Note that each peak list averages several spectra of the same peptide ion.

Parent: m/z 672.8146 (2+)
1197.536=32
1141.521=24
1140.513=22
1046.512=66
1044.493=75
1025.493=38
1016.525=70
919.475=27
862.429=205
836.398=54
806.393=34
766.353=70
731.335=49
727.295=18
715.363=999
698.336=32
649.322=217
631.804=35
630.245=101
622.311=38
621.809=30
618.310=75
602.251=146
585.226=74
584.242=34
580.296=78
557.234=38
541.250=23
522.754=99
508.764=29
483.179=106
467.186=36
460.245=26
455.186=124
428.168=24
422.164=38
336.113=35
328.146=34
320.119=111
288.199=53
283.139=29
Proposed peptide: FGDYFPGTGDIR
P(correct): 99%
Modified residues: none; Formula: C62H85N15O19; Share of listed intensity explained: 64%; From protein: Probable histone deacetylase 19 (P56521); Residues whose order the peaks leave open: G7-T8, G9-D10, I11-R12
Explained peaks: 288.199 [y(2)]; 320.119 [b(3)]; 336.113 [int GDY]; 428.168 [int PGTGD]; 455.186 [a(4)]; 460.245 [y(4)]; 483.179 [b(4)]; 541.250 [int PGTGDI]; 602.251 [a(5)]; 618.310 [y(6)]; 630.245 [b(5)]; 698.336 [y(7)-NH3]; 715.363 [y(7)]; 727.295 [b(6)]; 862.429 [y(8)]; 1025.493 [y(9)]; 1140.513 [y(10)]; 1141.521 [y(10) 13C]; 1197.536 [y(11)]

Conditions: Material from Zea mays was analysed. MS2 fragmentation method: CID.